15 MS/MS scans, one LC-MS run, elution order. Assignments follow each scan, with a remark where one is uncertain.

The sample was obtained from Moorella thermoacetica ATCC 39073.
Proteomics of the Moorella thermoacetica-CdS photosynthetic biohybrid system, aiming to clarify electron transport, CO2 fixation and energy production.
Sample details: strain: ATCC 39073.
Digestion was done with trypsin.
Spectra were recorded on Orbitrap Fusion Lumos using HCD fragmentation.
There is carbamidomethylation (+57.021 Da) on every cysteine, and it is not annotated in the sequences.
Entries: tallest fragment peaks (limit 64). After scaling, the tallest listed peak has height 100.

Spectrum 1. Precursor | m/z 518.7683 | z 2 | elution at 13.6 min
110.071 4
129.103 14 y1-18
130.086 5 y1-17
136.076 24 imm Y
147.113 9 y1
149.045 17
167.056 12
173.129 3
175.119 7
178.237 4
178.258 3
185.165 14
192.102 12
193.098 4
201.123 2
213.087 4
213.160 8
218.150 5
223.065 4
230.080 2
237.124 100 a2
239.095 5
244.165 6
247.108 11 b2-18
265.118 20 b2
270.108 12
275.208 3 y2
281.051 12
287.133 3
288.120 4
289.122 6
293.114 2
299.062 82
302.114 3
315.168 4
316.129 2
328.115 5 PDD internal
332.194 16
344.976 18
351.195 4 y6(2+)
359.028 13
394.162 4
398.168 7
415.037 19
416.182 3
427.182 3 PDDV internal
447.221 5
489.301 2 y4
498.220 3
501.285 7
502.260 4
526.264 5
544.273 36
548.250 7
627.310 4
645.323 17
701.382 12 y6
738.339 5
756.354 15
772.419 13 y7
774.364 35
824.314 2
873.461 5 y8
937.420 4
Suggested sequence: YTAPDDVKK
Probability: 90%

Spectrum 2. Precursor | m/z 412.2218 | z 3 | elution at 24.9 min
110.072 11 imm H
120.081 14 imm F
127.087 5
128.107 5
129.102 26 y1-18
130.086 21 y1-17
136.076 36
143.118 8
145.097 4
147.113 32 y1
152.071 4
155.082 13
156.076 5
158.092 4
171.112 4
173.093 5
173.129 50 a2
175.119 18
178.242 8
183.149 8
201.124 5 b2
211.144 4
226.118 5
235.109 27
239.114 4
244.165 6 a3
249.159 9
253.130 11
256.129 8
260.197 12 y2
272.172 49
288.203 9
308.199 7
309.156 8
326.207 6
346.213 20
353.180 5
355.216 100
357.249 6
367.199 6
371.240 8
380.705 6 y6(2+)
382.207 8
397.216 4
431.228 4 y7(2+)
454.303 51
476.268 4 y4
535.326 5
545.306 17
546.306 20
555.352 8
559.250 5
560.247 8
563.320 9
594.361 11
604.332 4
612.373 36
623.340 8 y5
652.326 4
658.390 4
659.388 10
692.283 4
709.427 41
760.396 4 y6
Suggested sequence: TVATTHFSELK via the M+1 peak
Probability: 95%

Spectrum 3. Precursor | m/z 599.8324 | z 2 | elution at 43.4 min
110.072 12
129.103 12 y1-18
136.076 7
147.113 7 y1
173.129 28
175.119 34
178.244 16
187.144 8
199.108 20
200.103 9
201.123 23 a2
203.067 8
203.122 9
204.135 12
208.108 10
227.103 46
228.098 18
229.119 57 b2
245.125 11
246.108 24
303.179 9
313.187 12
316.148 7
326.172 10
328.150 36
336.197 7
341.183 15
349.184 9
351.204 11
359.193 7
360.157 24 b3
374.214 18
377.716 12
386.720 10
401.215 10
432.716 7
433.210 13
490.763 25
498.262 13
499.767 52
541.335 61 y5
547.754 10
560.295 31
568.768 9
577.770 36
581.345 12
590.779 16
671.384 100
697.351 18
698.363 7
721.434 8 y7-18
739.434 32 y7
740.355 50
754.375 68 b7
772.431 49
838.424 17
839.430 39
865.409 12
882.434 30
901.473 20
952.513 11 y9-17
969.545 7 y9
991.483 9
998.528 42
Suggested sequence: VEMVPTPPVTK via the M+1 peak
Probability: 99%

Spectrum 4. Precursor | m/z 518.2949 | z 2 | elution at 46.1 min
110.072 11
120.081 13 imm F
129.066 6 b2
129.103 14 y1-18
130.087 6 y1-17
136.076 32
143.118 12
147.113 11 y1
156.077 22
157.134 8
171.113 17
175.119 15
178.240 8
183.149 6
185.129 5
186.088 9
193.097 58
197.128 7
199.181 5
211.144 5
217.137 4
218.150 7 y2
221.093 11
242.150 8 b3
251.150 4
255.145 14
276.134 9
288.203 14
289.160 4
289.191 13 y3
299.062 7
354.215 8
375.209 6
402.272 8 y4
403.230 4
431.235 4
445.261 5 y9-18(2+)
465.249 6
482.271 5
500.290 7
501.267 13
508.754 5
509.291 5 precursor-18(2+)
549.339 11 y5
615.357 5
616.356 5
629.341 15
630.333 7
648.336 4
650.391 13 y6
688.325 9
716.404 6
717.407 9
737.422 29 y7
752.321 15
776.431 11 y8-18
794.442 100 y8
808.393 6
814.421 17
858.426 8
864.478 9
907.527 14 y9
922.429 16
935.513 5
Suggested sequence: GALGSTFIAAK
Probability: 99%

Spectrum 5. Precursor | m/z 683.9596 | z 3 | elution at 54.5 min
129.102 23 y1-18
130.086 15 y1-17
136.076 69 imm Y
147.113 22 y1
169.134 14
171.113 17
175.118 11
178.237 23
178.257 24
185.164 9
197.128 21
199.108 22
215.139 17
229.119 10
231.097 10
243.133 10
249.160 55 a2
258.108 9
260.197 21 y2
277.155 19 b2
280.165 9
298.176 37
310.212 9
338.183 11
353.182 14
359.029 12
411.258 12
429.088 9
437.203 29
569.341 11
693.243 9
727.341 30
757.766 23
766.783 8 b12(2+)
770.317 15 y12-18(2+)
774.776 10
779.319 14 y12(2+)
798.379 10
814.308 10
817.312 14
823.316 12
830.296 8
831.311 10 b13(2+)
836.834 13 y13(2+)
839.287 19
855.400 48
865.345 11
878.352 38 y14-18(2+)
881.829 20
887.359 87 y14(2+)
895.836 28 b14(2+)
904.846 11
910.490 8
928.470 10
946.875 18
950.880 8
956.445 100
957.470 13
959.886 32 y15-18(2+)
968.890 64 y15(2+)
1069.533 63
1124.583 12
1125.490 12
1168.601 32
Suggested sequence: IYTDEELHNYSEEELK plus a calcium ion in place of two protons (+37.947 Da), site not determined
Probability: 90%

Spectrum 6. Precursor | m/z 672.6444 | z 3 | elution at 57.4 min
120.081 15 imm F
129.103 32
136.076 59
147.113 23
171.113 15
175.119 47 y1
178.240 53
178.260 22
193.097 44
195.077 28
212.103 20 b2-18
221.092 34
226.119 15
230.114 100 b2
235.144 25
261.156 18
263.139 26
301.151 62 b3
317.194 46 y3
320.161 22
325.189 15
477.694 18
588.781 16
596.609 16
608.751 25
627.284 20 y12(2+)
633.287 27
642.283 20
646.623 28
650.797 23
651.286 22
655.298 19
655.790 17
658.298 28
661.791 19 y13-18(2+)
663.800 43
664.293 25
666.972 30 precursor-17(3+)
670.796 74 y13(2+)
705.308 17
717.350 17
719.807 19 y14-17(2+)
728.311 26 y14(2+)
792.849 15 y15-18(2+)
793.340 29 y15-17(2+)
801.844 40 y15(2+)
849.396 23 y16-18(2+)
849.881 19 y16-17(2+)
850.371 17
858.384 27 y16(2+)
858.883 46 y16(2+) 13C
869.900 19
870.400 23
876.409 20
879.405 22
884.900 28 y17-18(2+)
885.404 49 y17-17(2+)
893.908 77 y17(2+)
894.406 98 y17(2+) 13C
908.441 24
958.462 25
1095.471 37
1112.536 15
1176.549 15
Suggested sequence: TQALFDSGAASQQQLDAAR plus a potassium ion in place of a proton (+37.956 Da), site not determined
Probability: 40%
Could also be: none of these, 60%

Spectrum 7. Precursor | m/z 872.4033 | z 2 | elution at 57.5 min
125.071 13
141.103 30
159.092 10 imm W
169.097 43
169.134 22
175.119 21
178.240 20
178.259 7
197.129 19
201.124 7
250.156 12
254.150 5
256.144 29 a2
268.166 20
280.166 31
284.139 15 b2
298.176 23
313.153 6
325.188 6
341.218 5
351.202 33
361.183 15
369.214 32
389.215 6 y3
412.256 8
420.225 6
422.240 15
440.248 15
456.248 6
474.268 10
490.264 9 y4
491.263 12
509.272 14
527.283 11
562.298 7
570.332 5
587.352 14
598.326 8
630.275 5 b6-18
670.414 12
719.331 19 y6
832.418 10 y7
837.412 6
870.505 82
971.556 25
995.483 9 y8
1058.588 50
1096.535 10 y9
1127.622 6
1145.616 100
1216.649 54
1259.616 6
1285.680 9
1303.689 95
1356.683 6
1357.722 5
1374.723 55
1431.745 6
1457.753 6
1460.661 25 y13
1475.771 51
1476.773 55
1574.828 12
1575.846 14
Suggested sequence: PWGGSYTYINDTNQK
Probability: 90%
Species: Moorella thermoacetica

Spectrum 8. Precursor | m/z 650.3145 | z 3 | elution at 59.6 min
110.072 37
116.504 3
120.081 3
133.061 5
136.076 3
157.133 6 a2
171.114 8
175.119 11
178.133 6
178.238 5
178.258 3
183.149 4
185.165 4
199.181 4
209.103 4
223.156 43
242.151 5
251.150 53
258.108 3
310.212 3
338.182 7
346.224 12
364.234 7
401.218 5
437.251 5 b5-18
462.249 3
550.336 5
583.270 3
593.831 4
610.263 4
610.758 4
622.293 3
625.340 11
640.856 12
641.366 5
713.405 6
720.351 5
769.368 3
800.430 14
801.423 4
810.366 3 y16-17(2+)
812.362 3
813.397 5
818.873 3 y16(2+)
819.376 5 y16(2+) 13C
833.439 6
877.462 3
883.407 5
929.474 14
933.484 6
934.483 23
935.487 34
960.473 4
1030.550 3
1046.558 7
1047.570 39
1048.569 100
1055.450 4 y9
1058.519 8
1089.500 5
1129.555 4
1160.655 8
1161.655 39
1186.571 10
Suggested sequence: AIQAAAAEAPVDLNSNLDK plus a calcium ion in place of two protons (+37.947 Da), site not determined
Probability: 30%
Could also be: none of these, 70%

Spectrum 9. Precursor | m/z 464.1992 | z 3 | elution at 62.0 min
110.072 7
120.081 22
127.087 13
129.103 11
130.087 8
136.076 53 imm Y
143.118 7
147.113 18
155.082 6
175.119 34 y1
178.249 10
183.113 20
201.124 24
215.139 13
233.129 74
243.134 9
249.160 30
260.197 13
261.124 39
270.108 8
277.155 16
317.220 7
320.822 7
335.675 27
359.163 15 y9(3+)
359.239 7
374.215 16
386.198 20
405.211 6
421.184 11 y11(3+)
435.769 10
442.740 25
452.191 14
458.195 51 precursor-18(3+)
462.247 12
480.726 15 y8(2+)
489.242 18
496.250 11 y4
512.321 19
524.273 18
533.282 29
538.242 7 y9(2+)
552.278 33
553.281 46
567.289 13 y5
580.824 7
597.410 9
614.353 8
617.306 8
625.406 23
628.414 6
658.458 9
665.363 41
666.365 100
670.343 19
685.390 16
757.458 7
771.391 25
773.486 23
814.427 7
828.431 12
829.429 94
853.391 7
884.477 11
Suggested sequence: EGEDELLASAYR, carrying a calcium ion in place of two protons (+37.947 Da) at an undetermined site
Probability: 40%
Could also be: none of these, 60%

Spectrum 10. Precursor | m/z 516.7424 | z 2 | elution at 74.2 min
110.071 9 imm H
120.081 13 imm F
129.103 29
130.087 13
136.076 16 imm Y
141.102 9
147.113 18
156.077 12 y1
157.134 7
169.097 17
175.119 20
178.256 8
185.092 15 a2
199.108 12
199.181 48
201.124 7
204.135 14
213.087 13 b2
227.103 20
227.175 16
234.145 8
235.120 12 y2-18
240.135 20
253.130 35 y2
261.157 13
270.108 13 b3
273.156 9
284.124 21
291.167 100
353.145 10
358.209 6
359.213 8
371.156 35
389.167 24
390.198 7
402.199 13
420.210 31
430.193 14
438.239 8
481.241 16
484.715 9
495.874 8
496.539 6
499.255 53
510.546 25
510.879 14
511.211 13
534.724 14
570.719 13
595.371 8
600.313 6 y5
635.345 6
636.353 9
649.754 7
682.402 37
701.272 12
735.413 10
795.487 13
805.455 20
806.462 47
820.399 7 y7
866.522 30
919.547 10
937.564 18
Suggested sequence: DPGYSIFPH
Probability: 75%
Could also be: none of these, 25%

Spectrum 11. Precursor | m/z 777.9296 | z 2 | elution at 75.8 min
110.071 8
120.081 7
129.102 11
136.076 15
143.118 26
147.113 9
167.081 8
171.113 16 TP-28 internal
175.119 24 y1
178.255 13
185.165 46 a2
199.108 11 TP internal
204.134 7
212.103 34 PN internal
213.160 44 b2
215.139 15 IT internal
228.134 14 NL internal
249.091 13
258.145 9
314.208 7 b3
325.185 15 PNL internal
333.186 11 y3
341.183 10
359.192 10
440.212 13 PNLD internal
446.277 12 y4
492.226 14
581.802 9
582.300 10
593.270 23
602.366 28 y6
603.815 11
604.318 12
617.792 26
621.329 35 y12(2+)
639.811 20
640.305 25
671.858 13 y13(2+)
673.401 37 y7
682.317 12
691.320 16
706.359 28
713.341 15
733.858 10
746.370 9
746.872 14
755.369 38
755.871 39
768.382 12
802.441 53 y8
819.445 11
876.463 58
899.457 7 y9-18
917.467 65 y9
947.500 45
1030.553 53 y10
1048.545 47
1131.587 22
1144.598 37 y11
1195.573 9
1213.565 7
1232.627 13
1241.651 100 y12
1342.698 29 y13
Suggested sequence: VITPNLDEAGVLTGR
Probability: 99%

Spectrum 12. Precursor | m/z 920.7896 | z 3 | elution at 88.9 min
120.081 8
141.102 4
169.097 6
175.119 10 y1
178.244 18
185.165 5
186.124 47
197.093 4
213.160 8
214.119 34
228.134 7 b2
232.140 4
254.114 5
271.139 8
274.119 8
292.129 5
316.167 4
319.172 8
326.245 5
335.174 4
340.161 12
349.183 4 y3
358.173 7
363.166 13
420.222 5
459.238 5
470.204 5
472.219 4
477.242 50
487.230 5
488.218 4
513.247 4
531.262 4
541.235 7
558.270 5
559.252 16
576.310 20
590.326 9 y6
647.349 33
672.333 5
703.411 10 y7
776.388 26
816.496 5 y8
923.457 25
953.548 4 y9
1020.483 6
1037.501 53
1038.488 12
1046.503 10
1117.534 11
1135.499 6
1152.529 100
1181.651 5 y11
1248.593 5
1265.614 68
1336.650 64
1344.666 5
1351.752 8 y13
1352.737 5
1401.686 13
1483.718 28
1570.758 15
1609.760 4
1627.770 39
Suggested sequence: INENSNMNYSLQGLNNHIIAAVSSR via the M+1 peak
Probability: 70%
Could also be: INEN(+0.98)SNMNYSLQGLNNHIIAAVSSR, 10%; none of these, 20%
The 1 Da shift has two readings: isotope or deamidation.

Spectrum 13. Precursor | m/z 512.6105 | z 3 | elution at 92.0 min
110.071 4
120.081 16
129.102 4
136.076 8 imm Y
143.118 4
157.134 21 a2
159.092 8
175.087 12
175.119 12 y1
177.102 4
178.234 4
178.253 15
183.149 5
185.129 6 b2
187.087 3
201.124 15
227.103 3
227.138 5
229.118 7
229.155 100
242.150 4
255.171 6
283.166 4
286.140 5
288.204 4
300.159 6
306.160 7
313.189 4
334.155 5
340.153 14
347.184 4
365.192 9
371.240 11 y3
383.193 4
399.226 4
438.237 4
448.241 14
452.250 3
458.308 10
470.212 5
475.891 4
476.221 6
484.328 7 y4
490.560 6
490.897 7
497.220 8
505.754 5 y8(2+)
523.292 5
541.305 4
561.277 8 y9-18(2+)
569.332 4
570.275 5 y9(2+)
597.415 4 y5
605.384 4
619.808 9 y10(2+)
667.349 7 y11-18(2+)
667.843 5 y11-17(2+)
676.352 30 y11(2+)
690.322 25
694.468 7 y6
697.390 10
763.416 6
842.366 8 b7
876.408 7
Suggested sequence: AIIVEDYPLLPVR and a calcium ion in place of two protons (+37.947 Da), position not fixed by the fragments
Probability: 90%
Species: Moorella thermoacetica

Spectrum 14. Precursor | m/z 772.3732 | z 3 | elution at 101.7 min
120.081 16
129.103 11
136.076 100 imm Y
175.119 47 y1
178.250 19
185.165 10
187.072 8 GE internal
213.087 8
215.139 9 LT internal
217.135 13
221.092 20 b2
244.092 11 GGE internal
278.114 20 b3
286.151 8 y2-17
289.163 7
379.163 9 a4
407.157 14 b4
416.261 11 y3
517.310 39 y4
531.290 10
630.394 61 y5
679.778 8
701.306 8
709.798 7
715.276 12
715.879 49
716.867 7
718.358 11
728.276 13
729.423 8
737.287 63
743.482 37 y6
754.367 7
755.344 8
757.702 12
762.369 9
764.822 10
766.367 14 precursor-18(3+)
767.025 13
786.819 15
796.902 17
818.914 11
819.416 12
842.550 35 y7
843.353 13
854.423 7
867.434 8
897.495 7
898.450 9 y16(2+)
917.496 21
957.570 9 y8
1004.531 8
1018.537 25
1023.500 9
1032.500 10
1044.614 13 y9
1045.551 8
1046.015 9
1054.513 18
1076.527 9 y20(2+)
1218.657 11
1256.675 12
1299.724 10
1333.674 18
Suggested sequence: YGGELDLTPGTESDVILTLQR and a calcium ion in place of two protons (+37.947 Da), position not fixed by the fragments
Probability: 90%

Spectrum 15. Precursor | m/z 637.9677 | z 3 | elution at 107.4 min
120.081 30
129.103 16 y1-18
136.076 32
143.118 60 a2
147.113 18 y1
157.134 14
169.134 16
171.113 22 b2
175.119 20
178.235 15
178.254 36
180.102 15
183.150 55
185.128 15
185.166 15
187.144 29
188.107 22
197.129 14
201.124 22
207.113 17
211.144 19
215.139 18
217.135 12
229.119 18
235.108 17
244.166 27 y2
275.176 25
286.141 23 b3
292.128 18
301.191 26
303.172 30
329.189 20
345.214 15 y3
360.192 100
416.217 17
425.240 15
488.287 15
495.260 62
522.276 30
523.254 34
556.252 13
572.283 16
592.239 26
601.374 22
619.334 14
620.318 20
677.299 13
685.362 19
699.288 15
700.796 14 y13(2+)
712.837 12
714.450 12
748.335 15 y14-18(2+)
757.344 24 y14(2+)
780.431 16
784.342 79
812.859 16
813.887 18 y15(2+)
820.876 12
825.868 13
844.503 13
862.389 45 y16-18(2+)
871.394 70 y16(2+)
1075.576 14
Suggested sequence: AVDLLMAMANDLGVDTPK, carrying a calcium ion in place of two protons (+37.947 Da) at an undetermined site
Probability: 35%
Could also be: none of these, 65%